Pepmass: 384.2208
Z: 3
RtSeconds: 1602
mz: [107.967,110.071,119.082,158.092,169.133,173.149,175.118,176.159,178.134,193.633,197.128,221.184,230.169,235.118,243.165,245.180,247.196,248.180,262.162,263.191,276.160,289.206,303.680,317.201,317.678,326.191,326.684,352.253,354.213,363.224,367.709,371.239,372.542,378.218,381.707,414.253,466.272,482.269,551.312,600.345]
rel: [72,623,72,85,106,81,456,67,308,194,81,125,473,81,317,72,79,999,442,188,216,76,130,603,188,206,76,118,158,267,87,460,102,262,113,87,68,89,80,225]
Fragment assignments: 175.118 (y1), 371.239 (y3), 600.345 (y5), 317.201 (b1), 414.253 (b2), 551.312 (b3), 276.160 (b3++), 326.684 (b4++), 158.092 (y1-NH3), 354.213 (y3-NH3), 482.269 (y4-NH3), 317.678 (b4-H2O++), 381.707 (b5-H2O++), 289.206 (a1), 378.218 (precursor-H2O+++), 169.133 (internal PV-CO), 197.128 (internal PV), 235.118 (internal PH), 110.071 (H immonium), 230.169 (whole tag)
Proposed peptide: [TMT6plex]-SPHTQPVR (near certain, 99%)
Chemical formula: C47[13C]4H84N15[15N]O14; Calculated mass: 1149.6457 Da; Mass error: -4.5 ppm; Matched intensity: 53%; Cleavages seen: 6 of 7; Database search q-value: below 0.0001; From protein: Proliferation marker protein Ki-67 (Mki67, E9PVX6); Location: 1114-1121; Observed mass: 1149.641 Da

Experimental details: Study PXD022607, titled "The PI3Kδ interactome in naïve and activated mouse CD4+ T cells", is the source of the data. Species: Mus musculus. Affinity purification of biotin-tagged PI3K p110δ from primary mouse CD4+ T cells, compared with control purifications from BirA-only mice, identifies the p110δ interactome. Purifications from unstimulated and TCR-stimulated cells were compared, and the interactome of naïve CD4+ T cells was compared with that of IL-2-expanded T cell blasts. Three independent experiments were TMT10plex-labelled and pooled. Digestion was done with trypsin. For these measurements the instrument was Q Exactive Plus and fragmentation was done by HCD.